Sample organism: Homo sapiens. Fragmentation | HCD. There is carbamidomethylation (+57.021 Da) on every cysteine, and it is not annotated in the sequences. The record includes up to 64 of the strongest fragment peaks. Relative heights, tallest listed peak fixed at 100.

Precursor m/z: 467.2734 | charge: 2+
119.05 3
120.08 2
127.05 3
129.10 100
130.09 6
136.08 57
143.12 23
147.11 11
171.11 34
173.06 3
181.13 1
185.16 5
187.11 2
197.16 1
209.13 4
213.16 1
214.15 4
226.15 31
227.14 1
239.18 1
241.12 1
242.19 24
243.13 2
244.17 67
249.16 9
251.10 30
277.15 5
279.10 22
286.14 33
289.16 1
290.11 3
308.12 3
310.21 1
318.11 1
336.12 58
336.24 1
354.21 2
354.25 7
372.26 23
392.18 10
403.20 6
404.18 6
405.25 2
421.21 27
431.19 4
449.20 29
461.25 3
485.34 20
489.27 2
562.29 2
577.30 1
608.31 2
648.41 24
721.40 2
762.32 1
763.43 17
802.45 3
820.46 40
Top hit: LGDYLKPK
Certainty: 0.99
Other contenders: none close
Modified residues: none; Monoisotopic mass: 932.5331 Da; Precursor error: -0.9 ppm; Intensity explained: 91%; Source protein: Large ribosomal subunit protein mL46 (MRPL46, Q9H2W6)
Fragment matches:
* 129.10 = y1-18
* 244.17 = y2
* 336.12 = internal-GDY
* 136.08 = imm Y
* 820.46 = y7
* 171.11 = b2
* 286.14 = b3
* 226.15 = y2-18
* 251.10 = internal-DY-28
* 449.20 = b4
* 421.21 = a4
* 242.19 = internal-LK
* 648.41 = y5
* 372.26 = y3
* 143.12 = a2
* 279.10 = internal-DY
* 485.34 = y4
* 763.43 = y6
* 147.11 = y1
* 392.18 = internal-DYL
* 249.16 = internal-YL-28
* 354.25 = y3-18
* 130.09 = y1-17
* 277.15 = internal-YL
* 431.19 = b4-18
* 173.06 = internal-GD
* 405.25 = internal-YLK
* 562.29 = b5
* 227.14 = y2-17